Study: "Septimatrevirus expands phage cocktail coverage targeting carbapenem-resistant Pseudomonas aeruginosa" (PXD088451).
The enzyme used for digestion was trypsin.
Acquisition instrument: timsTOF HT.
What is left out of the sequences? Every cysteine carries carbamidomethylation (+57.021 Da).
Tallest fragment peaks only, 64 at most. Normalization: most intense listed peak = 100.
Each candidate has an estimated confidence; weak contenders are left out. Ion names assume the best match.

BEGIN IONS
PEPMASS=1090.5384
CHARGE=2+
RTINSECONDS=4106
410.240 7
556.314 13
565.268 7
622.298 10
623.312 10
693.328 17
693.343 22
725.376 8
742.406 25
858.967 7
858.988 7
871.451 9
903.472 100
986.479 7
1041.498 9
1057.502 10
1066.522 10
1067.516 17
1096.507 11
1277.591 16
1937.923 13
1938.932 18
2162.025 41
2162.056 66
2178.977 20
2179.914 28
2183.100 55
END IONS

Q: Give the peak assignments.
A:
ion	m/z
y5	565.27
y6 +G	622.30
y7 +A	693.33
y9 +PI	903.47
y10 +Y	1066.52
y19	1938.93
b5	556.31
b7 +SV	742.41
b8 +E	871.45
b9 +D	986.48
b10 +A	1057.50
b12 +GY	1277.59
b7-NH3	725.38
b11-H2O	1096.51

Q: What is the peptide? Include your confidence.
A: QIINSSVEDAGYPIAGMTSAR
Conf.: secure, 99%